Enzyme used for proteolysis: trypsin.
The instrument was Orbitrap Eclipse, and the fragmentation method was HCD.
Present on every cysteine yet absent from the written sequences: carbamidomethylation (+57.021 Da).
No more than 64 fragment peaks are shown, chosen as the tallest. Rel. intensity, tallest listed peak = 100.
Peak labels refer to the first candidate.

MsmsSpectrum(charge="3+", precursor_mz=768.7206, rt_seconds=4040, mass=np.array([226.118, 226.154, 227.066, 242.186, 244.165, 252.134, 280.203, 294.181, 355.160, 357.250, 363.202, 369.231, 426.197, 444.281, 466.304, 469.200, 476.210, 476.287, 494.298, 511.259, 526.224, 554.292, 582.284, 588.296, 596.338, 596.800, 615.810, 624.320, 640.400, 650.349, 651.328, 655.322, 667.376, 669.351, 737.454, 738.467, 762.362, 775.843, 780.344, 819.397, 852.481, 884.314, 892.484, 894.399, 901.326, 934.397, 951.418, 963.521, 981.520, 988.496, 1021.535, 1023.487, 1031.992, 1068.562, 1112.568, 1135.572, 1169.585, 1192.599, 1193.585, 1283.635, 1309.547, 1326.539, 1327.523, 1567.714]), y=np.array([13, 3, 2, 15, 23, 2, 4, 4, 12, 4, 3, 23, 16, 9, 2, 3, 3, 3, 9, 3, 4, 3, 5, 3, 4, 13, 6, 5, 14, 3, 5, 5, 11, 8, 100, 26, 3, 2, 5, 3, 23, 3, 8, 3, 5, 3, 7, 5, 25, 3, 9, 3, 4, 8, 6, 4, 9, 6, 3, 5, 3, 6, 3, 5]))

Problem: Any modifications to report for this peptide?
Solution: No reportable modification.

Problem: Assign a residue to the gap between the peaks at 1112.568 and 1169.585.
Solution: Difference 57.017, in line with glycine (G) (residue mass 57.021).

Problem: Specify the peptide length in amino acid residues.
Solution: The peptide has 21 residues.

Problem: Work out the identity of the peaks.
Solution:
- 244.165: y(2)
- 357.250: y(3)
- 444.281: y(4)
- 640.400: y(6)
- 737.454: y(7)
- 369.231: y(7)^2+
- 852.481: y(8)
- 981.520: y(9)
- 1112.568: y(10)
- 1169.585: y(11)
- 1283.635: y(12)
- 819.397: y(15)^2+
- 1031.992: y(19)^2+
- 242.186: b(2)
- 596.338: b(5)
- 667.376: b(6)
- 892.484: b(8)
- 1021.535: b(9)
- 1135.572: b(10)
- 1192.599: b(11)
- 596.800: b(11)^2+
- 1567.714: b(14)
- 226.154: y(2)-H2O
- 963.521: y(9)-H2O
- 762.362: y(14)-NH3^2+
- 1023.487: y(19)-NH3^2+
- 650.349: b(6)-NH3
- 588.296: b(11)-NH3^2+
- 775.843: b(14)-NH3^2+
- 226.118: int(PQ)
- 294.181: int(PPV)
- 355.160: int(PQE)
- 426.197: int(PQEA)
- 494.298: int(PPVSL)
- 526.224: int(PQENG)

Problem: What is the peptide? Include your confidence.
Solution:
#1 LKPQEAPQENGMEDPPVSLPK	near certain, 99%

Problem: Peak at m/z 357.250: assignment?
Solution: m/z 357.250 represents y(3), namely the last 3 residues (LPK), charge 1+.

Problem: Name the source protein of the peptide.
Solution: Nucleolar protein 56 (Nop56, G3H451), residues 486 to 506.